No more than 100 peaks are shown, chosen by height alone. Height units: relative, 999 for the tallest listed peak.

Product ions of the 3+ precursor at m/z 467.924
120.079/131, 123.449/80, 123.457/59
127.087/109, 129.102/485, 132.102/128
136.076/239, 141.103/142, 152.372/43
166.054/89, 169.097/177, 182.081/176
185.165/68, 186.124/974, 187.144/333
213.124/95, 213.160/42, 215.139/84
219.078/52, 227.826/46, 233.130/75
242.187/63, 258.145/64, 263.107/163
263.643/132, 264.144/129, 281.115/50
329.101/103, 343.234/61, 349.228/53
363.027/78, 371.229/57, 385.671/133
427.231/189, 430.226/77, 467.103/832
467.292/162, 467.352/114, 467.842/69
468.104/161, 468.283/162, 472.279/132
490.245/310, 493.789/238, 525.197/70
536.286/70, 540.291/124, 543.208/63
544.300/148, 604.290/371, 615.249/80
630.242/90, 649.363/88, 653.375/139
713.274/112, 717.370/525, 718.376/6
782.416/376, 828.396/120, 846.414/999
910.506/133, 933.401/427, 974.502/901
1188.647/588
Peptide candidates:
1) NVTLKELNARPM(ox) 99%
Backbone bonds with an ion: 9 of 11; Protein: Small COPII coat GTPase SAR1A (SAR1A, Q9NR31); Location: 162-173; Residues whose order the peaks leave open: N1-V2, A9-R10
Ions assigned: 166.054 y1, 186.124 a2, 187.144 internal TL-CO, 215.139 internal TL, 242.187 internal LK, 258.145 internal KE, 263.107 y2, 343.234 internal TLK, 371.229 internal LKE, 472.279 internal TLKE, 490.245 y4, 540.291 y5-CH4SO, 544.300 y9²⁺, 604.290 y5, 653.375 y6-CH4SO, 717.370 y6, 718.376 y6 13C, 782.416 y7-CH4SO, 828.396 y7-H2O, 846.414 y7, 910.506 y8-CH4SO, 974.502 y8, 1188.647 y10

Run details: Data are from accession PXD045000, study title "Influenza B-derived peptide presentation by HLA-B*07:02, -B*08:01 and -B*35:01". The sample was sourced from Homo sapiens. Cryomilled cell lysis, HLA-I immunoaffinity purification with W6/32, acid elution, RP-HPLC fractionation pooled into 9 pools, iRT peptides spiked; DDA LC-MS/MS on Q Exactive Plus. The sample: strain: C1R.B*35:01; material: B-lymphoblastoid cells; genotype: transfected with HLA-B*35:01; treatment: uninfected; extract: HLA class I peptides immunopurified with W6/32 antibody; fraction: pool 7. A protease was not used on the sample before the peptides were measured.